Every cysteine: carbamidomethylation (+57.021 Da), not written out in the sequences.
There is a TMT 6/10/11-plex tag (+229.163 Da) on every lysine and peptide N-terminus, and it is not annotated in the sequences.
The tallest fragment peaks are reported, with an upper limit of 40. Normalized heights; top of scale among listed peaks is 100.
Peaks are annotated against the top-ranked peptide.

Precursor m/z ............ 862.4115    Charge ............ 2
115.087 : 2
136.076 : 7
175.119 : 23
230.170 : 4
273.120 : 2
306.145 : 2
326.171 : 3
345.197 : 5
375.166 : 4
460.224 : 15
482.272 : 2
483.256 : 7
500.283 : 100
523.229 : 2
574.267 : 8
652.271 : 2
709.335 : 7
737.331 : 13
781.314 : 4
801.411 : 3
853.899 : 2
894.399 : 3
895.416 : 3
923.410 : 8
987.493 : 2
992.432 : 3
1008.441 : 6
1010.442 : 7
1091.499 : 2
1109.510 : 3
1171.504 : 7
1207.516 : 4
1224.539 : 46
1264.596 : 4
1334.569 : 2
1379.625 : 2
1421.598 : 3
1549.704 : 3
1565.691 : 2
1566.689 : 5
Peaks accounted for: {"y1": 175.119, "y4": 500.283, "y7": 801.411, "y8": 987.493, "y10": 1264.596, "y11": 1379.625, "b1": 345.197, "b2": 460.224, "b3": 574.267, "b4": 737.331, "b5": 923.410, "b6": 1010.442, "b7": 1109.510, "b8": 1224.539, "b11": 1549.704, "y2-NH3": 273.120, "y4-H2O": 482.272, "y4-NH3": 483.256, "b6-H2O": 992.432, "b7-H2O": 1091.499, "b8-NH3": 1207.516, "a4": 709.335, "a5": 895.416, "prec-NH3++": 853.899, "DPL internal": 326.171, "immonium Y": 136.076, "whole tag": 230.170}
What it could be: {"DDNYWSVDPLDR": 0.99}
Mods: only the fixed ones; Backbone bonds with an ion: 9 of 11; Observed mass: 1722.808 Da; Termini: one end was not made by the enzyme; Residues whose order the peaks leave open: P9-D11

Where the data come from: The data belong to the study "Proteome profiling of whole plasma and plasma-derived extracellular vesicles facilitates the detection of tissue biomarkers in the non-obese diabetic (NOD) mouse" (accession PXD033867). The sample is from Mus musculus. Sample conditions: strain: NOD; fraction: HiRIEF fraction 01. The sample was digested using trypsin. MS/MS on Q Exactive HF, fragmentation by HCD.